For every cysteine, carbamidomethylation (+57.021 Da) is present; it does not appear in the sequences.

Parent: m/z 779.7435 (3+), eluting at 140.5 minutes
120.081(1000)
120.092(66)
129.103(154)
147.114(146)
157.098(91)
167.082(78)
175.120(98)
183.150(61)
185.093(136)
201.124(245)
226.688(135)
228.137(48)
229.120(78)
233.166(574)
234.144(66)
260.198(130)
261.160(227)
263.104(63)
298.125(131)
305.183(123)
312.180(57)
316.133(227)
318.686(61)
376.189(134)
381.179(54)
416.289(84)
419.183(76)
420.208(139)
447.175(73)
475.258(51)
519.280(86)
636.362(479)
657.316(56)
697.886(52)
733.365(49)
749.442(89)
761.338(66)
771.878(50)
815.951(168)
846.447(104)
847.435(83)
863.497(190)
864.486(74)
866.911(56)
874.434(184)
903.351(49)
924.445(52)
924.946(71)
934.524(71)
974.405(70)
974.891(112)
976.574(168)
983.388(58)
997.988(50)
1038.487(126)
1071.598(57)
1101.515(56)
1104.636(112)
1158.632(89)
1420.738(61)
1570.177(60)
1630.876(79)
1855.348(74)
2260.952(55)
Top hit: FLPSMMPIGCVQLNLPNLHR
Conf.: 90%
Modifications: only the fixed ones; Elemental formula: C104H169N29O26S3; Explained intensity: 55%; Bonds covered: 10 of 19; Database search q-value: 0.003; Organism: Homo sapiens; Stretches of unproven order: F1-L2, P3-M6, P7-I8, G9-V11, P16-L18
Assignments: 120.081: imm. F, 157.098: int. PS-CO, 167.082: int. PS-H2O, 175.120: y1, 185.093: int. PS, 228.137: int. VQ, 233.166: a2, 261.160: b2, 298.125: int. PSM-H2O, 312.180: y2, 316.133: int. PSM, 318.686: y5²⁺, 447.175: int. PSMM, 636.362: y5, 657.316: int. PSMMPI, 749.442: y6, 815.951: y14²⁺, 846.447: y7-NH3, 863.497: y7, 976.574: y8, 1104.636: y9, 1420.738: y12, 1630.876: y14

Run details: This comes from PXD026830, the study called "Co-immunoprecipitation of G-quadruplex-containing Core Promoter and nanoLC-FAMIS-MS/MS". Sample from Homo sapiens. Recorded for this sample: strain: HEK293T; material: nuclear extract; extract: pull-down with biotinylated G4-containing core promoter DNA; treatment: vehicle (DMSO). The proteins were cleaved with trypsin. Measured on Orbitrap Exploris 480 (HCD).